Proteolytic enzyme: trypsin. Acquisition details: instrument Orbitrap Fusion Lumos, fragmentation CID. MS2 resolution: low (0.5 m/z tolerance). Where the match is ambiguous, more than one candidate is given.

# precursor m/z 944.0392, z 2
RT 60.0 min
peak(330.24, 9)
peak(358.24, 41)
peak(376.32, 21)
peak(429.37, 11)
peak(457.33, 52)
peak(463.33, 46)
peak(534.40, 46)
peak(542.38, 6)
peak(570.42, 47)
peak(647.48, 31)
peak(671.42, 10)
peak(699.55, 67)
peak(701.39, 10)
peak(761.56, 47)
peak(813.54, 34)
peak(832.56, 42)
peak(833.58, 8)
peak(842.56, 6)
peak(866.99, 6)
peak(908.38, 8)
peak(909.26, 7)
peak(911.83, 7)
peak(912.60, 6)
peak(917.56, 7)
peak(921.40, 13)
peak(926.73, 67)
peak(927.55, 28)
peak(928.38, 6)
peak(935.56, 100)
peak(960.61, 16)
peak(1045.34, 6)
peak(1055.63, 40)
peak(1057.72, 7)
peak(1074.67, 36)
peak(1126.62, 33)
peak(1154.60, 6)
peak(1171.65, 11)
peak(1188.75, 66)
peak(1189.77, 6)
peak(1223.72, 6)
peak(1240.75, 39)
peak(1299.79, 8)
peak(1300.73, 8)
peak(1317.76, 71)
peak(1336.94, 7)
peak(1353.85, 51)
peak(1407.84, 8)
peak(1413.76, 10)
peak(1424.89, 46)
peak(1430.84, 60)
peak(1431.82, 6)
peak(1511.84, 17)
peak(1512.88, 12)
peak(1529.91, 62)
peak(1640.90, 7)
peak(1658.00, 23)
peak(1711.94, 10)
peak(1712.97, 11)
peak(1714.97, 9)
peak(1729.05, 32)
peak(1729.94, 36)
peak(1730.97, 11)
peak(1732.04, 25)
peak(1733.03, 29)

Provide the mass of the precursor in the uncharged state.
1886.064 Da [(m/z − 1.00728) × 2].

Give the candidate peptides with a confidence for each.
[+229.1629]-QVLENNQANLASK[+229.1629]
Estimated probability: 99%

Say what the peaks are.
376.32 (y_1), 463.33 (y_2), 534.40 (y_3), 647.48 (y_4), 761.56 (y_5), 832.56 (y_6), 960.61 (y_7), 1074.67 (y_8), 1188.75 (y_9), 1317.76 (y_10), 1430.84 (y_11), 1529.91 (y_12), 358.24 (b_1), 457.33 (b_2), 570.42 (b_3), 699.55 (b_4), 813.54 (b_5), 1055.63 (b_7), 1126.62 (b_8), 1240.75 (b_9), 1353.85 (b_10), 1424.89 (b_11), 1511.84 (b_12), 1057.72 (y_8-NH3), 1171.65 (y_9-NH3), 1299.79 (y_10-H2O), 1300.73 (y_10-NH3), 1413.76 (y_11-NH3), 1223.72 (b_9-NH3), 1336.94 (b_10-NH3), 1407.84 (b_11-NH3), 330.24 (a_1), 429.37 (a_2), 542.38 (a_3), 671.42 (a_4), 833.58 (y_6 isotope), 1189.77 (y_9 isotope), 1431.82 (y_11 isotope)

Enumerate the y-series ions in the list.
y1, y2, y3, y4, y5, y6, y7, y8, y9, y10, y11 and y12.

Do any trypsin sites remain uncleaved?
Missed sites: 0.

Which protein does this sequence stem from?
Zinc finger E-box-binding homeobox 1 (ZEB1, P37275), residues 427 to 439.

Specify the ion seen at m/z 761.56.
m/z 761.56 is assigned as y_5, that is, the last 5 residues (NLASK), charge 1+.